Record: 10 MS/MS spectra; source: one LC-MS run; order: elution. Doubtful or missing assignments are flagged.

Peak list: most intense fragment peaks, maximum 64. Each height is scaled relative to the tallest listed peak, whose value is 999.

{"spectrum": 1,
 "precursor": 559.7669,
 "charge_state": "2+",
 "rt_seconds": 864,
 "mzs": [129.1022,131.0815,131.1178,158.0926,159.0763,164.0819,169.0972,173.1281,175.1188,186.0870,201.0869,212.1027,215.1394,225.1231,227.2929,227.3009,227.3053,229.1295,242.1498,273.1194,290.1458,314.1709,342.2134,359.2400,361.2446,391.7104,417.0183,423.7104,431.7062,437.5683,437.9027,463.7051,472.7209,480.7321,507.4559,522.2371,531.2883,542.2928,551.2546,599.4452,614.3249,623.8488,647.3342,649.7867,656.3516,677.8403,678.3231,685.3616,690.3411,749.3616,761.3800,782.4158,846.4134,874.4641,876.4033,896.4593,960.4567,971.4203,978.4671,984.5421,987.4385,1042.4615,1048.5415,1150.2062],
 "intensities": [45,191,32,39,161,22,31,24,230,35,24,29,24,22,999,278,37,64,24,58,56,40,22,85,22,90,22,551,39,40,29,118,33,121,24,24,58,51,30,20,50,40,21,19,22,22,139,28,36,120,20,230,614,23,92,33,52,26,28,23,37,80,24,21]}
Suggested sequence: SANPAM[Oxidation]QLDR
Probability correct: 0.99
Mods: oxidation on M6
Fragment annotation: 131.0815 = a2 | 158.0926 = y1-NH3 | 159.0763 = b2 | 169.0972 = int. PA | 175.1188 = y1 | 186.0870 = int. AN | 212.1027 = int. NP | 242.1498 = int. QL | 273.1194 = b3 | 290.1458 = y2 | 391.7104 = y7-CH4SO++ | 423.7104 = y7++ | 480.7321 = y8++ | 531.2883 = y4 | 551.2546 = p-NH3++ | 614.3249 = y5-CH4SO | 678.3231 = y5 | 685.3616 = y6-CH4SO | 749.3616 = y6 | 782.4158 = y7-CH4SO | 846.4134 = y7 | 896.4593 = y8-CH4SO | 960.4567 = y8

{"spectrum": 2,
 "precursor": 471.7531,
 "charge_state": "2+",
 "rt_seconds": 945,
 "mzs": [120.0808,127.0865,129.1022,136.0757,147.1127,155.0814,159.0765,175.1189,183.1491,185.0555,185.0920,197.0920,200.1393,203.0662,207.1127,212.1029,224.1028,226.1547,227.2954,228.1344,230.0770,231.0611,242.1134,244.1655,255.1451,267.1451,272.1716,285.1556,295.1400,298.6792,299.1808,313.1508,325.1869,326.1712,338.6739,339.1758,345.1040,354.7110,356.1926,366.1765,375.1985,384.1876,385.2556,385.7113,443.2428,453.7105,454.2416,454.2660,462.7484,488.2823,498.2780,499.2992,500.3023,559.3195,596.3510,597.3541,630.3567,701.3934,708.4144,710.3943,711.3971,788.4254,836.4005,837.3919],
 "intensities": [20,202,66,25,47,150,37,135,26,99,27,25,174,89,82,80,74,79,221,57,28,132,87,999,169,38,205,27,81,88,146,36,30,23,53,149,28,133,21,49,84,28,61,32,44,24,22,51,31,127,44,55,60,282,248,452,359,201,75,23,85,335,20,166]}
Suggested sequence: GPSAAALAER
Probability correct: 0.99
Mods: none
Fragment annotation: 127.0865 = a2 | 155.0814 = b2 | 175.1189 = y1 | 224.1028 = b3-H2O | 242.1134 = b3 | 285.1556 = a4 | 295.1400 = b4-H2O | 313.1508 = b4 | 356.1926 = a5 | 366.1765 = b5-H2O | 375.1985 = y3 | 384.1876 = b5 | 385.7113 = y8-H2O++ | 443.2428 = y9++ | 462.7484 = p-H2O++ | 488.2823 = y4 | 559.3195 = y5 | 630.3567 = y6 | 701.3934 = y7 | 788.4254 = y8
Looks chimeric with: DDNPNLPR [z=2] - 231.0611 = b2 | 272.1716 = y2 | 345.1040 = b3 | 385.2556 = y3 | 499.2992 = y4 | 596.3510 = y5 | 710.3943 = y6

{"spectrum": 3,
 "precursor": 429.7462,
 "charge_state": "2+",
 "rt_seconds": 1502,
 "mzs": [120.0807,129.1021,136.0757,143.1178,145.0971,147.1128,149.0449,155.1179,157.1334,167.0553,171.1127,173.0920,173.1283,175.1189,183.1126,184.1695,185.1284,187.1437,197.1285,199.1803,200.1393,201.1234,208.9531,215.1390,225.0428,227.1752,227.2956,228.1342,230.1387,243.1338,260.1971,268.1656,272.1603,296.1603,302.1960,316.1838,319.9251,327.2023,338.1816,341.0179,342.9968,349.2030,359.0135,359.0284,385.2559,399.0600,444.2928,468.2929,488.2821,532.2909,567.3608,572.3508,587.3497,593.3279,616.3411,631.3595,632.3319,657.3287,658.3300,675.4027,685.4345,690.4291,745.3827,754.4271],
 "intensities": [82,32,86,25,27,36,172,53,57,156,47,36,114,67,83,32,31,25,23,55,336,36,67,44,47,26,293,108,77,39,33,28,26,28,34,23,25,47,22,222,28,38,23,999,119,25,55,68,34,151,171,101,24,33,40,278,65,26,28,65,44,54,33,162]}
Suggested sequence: NLVM[Oxidation]PLR
Probability correct: 0.99
Mods: oxidation on M4
Fragment annotation: 175.1189 = y1 | 200.1393 = a2 | 228.1342 = b2 | 316.1838 = y5++ | 327.2023 = b3 | 385.2559 = y3 | 468.2929 = y4-CH4SO | 532.2909 = y4 | 567.3608 = y5-CH4SO | 631.3595 = y5

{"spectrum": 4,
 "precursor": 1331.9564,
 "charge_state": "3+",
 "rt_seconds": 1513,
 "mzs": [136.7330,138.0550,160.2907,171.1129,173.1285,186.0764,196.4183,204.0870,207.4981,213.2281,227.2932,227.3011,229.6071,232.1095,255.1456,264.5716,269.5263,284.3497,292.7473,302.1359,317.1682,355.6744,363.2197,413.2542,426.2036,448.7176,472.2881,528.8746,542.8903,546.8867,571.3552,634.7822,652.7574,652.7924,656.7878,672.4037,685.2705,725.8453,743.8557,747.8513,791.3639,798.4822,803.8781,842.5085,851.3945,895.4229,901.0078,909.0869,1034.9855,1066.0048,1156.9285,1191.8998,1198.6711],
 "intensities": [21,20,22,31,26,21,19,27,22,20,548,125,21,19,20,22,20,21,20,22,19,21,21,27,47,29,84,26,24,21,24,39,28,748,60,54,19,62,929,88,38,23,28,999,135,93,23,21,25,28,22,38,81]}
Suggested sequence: unassigned

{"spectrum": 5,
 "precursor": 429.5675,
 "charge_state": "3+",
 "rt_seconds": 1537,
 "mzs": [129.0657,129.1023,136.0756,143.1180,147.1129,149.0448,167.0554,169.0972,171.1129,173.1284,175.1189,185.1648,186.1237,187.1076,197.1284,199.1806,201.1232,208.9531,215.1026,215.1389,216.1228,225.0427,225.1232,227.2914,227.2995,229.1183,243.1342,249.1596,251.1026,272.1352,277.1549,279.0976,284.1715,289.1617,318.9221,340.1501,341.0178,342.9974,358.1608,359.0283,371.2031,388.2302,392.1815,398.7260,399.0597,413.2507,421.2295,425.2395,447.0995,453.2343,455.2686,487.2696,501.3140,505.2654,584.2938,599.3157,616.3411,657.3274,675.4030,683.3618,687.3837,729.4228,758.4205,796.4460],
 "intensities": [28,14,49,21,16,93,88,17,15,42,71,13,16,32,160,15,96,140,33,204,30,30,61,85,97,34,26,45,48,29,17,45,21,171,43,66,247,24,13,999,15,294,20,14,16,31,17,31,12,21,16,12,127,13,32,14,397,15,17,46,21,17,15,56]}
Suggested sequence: VDYILVYHHK
Probability correct: 0.90
Mods: none
Fragment annotation: 129.1023 = y1-H2O | 136.0756 = imm(Y) | 147.1129 = y1 | 187.1076 = a2 | 215.1026 = b2 | 284.1715 = y2 | 398.7260 = y6++ | 421.2295 = y3 | 455.2686 = y7++ | 584.2938 = y4 | 683.3618 = y5 | 796.4460 = y6

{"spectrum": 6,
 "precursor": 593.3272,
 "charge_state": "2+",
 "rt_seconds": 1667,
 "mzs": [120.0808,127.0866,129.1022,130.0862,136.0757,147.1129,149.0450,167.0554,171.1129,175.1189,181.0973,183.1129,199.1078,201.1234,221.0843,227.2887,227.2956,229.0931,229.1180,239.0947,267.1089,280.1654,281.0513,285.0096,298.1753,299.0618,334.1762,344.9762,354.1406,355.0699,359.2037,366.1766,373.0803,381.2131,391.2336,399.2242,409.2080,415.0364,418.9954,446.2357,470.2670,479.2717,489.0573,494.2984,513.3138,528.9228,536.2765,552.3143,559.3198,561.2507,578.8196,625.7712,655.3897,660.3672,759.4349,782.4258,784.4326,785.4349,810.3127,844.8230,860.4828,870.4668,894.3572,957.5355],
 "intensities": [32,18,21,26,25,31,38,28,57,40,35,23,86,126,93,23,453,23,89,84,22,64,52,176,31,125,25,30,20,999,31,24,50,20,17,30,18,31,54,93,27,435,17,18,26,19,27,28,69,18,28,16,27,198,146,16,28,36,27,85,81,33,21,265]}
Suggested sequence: VEPTVTISPSR
Probability correct: 0.99
Mods: none
Fragment annotation: 175.1189 = y1 | 201.1234 = a2 | 229.1180 = b2 | 280.1654 = y5++ | 298.1753 = a3 | 359.2037 = y3 | 399.2242 = int. PTVT | 409.2080 = b4-H2O | 446.2357 = y4 | 470.2670 = y9-H2O++ | 479.2717 = y9++ | 559.3198 = y5 | 660.3672 = y6 | 759.4349 = y7 | 860.4828 = y8 | 957.5355 = y9

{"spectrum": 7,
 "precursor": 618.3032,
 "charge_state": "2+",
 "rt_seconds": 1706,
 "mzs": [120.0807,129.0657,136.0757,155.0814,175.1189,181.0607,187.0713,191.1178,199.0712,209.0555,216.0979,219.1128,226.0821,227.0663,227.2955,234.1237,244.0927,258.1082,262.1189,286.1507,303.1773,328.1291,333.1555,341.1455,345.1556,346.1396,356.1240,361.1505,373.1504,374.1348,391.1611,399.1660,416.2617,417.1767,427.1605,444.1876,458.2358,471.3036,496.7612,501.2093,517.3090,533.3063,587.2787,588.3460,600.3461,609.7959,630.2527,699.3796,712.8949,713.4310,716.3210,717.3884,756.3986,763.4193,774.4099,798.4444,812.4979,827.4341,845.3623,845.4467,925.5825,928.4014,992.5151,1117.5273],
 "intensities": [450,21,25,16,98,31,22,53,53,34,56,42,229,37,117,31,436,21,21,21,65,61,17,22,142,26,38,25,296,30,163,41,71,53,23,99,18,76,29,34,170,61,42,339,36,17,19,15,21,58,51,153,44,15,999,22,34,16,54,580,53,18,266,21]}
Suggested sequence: ENFAGEATLQR
Probability correct: 0.99
Mods: none
Fragment annotation: 120.0807 = imm(F) | 129.0657 = int. AG | 175.1189 = y1 | 187.0713 = int. GE | 191.1178 = int. FA-CO | 216.0979 = a2 | 219.1128 = int. FA | 226.0821 = b2-H2O | 227.0663 = b2-NH3 | 234.1237 = int. NF-CO | 244.0927 = b2 | 258.1082 = int. AGE | 262.1189 = int. NF | 286.1507 = y2-NH3 | 303.1773 = y2 | 333.1555 = int. NFA | 373.1504 = b3-H2O | 374.1348 = b3-NH3 | 391.1611 = b3 | 416.2617 = y3 | 444.1876 = b4-H2O | 496.7612 = y9++ | 501.2093 = b5-H2O | 517.3090 = y4 | 588.3460 = y5 | 609.7959 = p-NH3++ | 630.2527 = b6-H2O | 699.3796 = y6-H2O | 717.3884 = y6 | 756.3986 = y7-H2O | 774.4099 = y7 | 827.4341 = y8-H2O | 845.4467 = y8 | 992.5151 = y9

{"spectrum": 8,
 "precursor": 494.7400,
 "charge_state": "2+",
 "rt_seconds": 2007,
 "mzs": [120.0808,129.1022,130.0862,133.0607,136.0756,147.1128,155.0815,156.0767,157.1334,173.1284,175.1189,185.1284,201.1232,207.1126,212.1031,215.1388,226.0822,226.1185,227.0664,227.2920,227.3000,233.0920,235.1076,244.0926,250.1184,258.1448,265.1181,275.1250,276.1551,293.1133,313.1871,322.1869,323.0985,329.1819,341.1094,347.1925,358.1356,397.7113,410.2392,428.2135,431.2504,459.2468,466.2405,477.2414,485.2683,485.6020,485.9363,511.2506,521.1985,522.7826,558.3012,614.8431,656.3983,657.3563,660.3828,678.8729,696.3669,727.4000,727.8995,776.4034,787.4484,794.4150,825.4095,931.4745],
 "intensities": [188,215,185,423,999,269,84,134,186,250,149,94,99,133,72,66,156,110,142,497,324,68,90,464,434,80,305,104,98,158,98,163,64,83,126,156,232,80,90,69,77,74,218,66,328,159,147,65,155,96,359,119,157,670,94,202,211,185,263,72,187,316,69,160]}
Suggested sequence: YELDAQLH
Probability correct: 0.90
Mods: none
Fragment annotation: 136.0756 = imm(Y) | 156.0767 = y1 | 226.1185 = y4-NH3++ | 265.1181 = a2 | 293.1133 = b2 | 696.3669 = y6 | 825.4095 = y7
Looks chimeric with: DQNYPGAIAIHHPNVAEK [z=4] - 147.1128 = y1 | 244.0926 = b2 | 276.1551 = y2 | 347.1925 = y3 | 358.1356 = b3 | 521.1985 = b4 | 657.3563 = y6 | 794.4150 = y7 | 931.4745 = y8

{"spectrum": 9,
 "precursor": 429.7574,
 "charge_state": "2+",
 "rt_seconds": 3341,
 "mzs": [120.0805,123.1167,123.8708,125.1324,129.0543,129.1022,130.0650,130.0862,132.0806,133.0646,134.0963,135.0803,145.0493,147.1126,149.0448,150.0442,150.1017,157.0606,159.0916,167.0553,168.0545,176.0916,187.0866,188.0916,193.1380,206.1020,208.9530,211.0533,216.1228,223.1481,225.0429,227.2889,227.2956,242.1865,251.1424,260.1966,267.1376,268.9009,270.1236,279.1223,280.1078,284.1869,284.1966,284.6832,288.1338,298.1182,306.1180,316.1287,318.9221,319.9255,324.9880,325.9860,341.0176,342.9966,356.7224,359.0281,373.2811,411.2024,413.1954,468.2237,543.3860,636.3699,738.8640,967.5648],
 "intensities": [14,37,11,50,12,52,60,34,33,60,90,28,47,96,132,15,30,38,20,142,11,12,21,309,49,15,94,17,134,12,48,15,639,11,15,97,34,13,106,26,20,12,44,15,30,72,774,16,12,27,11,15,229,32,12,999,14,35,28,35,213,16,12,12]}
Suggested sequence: EWLGLIK
Probability correct: 0.85
Mods: none
Fragment annotation: 129.1022 = y1-H2O | 130.0862 = y1-NH3 | 147.1126 = y1 | 159.0916 = imm(W) | 242.1865 = y2-H2O | 260.1966 = y2 | 288.1338 = a2 | 298.1182 = b2-H2O | 316.1287 = b2 | 356.7224 = y6-NH3++ | 373.2811 = y3 | 411.2024 = b3-H2O | 468.2237 = b4-H2O | 543.3860 = y5

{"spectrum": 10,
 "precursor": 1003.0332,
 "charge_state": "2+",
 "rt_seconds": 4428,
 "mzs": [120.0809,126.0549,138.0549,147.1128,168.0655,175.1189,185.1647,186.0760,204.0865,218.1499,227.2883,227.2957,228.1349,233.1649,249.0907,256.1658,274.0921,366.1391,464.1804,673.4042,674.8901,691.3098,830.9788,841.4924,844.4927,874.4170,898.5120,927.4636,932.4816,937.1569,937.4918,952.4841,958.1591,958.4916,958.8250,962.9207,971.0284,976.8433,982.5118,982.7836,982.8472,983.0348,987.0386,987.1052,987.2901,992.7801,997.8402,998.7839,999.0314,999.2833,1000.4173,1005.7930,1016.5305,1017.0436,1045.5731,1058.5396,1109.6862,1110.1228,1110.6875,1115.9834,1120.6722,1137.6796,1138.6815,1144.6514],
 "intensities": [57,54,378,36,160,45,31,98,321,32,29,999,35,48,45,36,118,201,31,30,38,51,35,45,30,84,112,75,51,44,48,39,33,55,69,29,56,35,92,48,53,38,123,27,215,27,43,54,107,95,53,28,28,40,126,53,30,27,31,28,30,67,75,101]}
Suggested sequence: M[Oxidation]TNTNLAVVFGPNLLWAK
Probability correct: 0.90
Mods: oxidation on M1
Fragment annotation: 120.0809 = imm(F) | 147.1128 = y1 | 218.1499 = y2 | 249.0907 = b2 | 464.1804 = b4 | 691.3098 = b6 | 841.4924 = y7 | 898.5120 = y8 | 971.0284 = p-CH4SO++ | 1045.5731 = y9 | 1144.6514 = y10

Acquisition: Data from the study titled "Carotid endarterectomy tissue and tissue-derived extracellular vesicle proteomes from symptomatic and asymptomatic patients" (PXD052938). The analysed material came from Homo sapiens. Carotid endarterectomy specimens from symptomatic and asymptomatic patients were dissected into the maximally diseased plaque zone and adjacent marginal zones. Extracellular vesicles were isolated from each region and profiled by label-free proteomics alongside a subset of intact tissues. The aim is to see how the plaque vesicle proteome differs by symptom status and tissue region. The peptides come from proteins digested with trypsin. The measurements used Orbitrap Exploris 480 as the mass spectrometer and HCD for fragmentation.